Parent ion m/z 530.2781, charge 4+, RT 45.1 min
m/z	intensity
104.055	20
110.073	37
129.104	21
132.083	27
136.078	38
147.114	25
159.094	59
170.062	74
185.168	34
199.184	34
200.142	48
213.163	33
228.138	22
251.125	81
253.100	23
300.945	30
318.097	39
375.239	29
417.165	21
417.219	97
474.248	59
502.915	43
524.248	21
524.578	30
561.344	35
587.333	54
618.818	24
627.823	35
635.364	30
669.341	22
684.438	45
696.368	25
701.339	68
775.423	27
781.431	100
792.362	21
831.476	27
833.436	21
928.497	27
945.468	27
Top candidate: EKMDETRNEALTILNNAR [60%]; alternatively another sequence or form [40%]
Peak labels:
474.248	y4
587.333	y5
104.055	imm. M

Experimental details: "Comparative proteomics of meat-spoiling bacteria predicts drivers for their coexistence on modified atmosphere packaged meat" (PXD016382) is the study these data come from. The sample was digested using trypsin. Tandem mass spectra were obtained on Q Exactive HF-X by means of HCD fragmentation.